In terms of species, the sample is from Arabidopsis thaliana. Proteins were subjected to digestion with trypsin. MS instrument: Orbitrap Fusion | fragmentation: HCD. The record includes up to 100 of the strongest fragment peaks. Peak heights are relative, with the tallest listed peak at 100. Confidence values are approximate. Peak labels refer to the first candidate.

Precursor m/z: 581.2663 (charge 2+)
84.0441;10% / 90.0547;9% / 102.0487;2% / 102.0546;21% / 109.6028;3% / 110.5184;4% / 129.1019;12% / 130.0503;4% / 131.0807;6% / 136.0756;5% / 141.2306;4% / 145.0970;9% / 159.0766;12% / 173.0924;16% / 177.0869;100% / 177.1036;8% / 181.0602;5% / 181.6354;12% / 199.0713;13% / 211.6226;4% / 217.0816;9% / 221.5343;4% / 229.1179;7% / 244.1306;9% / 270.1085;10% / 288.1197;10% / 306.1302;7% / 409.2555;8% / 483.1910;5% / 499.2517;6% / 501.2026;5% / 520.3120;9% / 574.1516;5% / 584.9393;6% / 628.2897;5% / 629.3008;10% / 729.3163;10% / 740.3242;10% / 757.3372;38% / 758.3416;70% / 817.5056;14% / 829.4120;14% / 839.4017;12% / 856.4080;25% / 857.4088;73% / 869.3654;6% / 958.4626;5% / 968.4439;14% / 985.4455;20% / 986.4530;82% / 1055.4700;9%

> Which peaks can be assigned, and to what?
y1: 90.0547
y2: 177.0869
y3: 306.1302
b5: 499.2517
b6: 628.2897
b7: 757.3372
b8: 856.4080
b9: 985.4455
y2-H2O: 159.0766
y3-H2O: 288.1197
immonium E-H2O: 84.0441
immonium E: 102.0546

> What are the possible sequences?
KGPSEEEVESA
Reliability: 99%
Runners-up: none found